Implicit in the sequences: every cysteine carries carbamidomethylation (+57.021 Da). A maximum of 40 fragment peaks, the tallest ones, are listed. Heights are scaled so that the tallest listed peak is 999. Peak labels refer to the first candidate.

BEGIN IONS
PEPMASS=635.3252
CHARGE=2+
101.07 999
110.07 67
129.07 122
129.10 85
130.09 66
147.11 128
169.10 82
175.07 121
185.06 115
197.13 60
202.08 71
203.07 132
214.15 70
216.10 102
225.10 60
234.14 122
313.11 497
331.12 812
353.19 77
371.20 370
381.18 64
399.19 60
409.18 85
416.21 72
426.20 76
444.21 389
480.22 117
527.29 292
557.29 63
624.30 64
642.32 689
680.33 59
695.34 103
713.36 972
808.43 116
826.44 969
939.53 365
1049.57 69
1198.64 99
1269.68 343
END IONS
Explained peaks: {"147.11": "y(1)", "234.14": "y(2)", "371.20": "y(3)", "527.29": "y(5)", "642.32": "y(6)", "713.36": "y(7)", "826.44": "y(8)", "939.53": "y(9)", "203.07": "b(2)", "331.12": "b(3)", "444.21": "b(4)", "557.29": "b(5)", "129.10": "y(1)-H2O", "130.09": "y(1)-NH3", "353.19": "y(3)-H2O", "624.30": "y(6)-H2O", "695.34": "y(7)-H2O", "808.43": "y(8)-H2O", "1049.57": "y(10)-H2O", "185.06": "b(2)-H2O", "313.11": "b(3)-H2O", "426.20": "b(4)-H2O", "175.07": "a(2)", "416.21": "a(4)", "216.10": "int. SQ", "225.10": "int. HS", "101.07": "imm(Q)", "110.07": "imm(H)"}
Candidate sequences:
* DSQILAN(deam)GVHSK [0.99]
Mods: deamidation on N7 | Elemental formula: C53H88N16O20 | Matched intensity: 87% | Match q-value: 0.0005 | From protein: 40S ribosomal protein S18 (BJF96_g1810, A0A2J8EQ20) | Protein positions: 97-108 | Protein's organism: Verticillium dahliae | Observed mass: 1268.636 Da | Residues whose order the peaks leave open: D1-S2, G8-V9

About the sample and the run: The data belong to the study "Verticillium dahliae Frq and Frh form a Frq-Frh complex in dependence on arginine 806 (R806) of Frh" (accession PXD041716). Species sampled: Verticillium dahliae JR2. The digestion used trypsin. Measured on Q Exactive HF. Fragment m/z values are singly charged equivalents where a charge could be assigned, and as recorded otherwise.